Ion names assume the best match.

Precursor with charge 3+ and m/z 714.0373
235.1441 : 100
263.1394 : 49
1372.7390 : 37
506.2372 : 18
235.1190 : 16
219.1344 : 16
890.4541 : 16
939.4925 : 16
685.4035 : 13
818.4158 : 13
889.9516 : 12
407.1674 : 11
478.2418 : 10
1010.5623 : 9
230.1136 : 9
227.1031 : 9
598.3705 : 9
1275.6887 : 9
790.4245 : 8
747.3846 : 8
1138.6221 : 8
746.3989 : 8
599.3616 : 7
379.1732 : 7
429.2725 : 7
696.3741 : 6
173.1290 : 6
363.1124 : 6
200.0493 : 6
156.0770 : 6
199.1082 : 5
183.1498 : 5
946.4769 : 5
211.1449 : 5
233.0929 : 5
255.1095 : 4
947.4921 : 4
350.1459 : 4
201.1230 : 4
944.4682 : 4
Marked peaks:
183.15 internal PI-CO
199.11 internal PE-CO
201.12 y2-H2O
211.14 internal PI
219.13 y2
227.10 internal PE
235.12 internal HP
235.14 a2
263.14 b2
350.15 internal PDH
407.17 internal GPDH
429.27 y4
746.40 y13-H2O^2
889.95 y16^2
890.45 y16^2 iso1
939.49 y17^2
1010.56 y9
1138.62 y10
1275.69 y11
1372.74 y12
First choice: VYVGPDHPHQAQRPEPISL
Reliability: 0.90
Elemental formula: C96H146N28O28
Calculated mass: 2139.0861 Da
Precursor mass error: +1.8 ppm
Backbone bonds with an ion: 8 of 18
Source protein: Large ribosomal subunit protein uL13 (rplM, A0A0K2GC42)
Location: 124-142
Order not fixed by the main ion series: V1-Y2, G4-H7, A11-E15, P16-I17, S18-L19

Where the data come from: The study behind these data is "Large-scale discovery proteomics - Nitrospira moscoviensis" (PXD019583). Sample origin: Nitrospira moscoviensis. Sample conditions: strain: M-1; genome: NZ_CP011801.1; material: cells; medium: NOB mineral salts medium with nitrite; setting: membrane bioreactor, steady state; extract: membrane protein fraction (DDM solubilised). Protein digestion was performed with trypsin. What were the spectra measured on? Q Exactive.